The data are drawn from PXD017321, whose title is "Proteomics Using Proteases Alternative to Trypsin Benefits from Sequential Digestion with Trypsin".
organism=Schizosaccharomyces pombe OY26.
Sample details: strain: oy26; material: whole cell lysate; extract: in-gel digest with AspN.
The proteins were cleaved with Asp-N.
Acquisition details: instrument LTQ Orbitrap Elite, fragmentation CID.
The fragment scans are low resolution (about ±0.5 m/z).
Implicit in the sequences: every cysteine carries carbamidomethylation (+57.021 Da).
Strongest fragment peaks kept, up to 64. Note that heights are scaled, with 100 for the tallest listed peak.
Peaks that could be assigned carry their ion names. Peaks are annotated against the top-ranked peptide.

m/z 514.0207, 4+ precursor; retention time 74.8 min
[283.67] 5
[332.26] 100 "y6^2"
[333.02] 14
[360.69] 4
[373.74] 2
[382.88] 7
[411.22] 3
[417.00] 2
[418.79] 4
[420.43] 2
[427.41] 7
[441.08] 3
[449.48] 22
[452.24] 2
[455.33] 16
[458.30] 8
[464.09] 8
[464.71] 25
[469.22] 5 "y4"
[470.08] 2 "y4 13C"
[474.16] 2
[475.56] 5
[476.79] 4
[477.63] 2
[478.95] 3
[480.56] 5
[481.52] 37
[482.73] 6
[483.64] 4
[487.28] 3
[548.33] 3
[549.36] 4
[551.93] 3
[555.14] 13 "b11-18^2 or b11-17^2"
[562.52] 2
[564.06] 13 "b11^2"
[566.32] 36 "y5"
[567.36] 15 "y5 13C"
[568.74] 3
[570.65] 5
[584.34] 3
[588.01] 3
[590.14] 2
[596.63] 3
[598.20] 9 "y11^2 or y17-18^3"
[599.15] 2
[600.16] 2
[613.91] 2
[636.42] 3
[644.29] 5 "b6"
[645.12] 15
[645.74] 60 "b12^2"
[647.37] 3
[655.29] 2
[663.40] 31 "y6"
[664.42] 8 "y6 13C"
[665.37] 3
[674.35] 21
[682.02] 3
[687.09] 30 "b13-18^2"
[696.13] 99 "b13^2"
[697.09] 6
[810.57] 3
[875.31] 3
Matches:
* DKAEAESKGLPYTPPLSLH (prob. 0.90)
Calculated mass: 2052.0528 Da | Mass error: +0.4 ppm | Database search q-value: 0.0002 | From protein: Probable arginine--tRNA ligase, cytoplasmic (mrs1, O74781) | Organism: Schizosaccharomyces pombe | Neutral mass: 2052.054 Da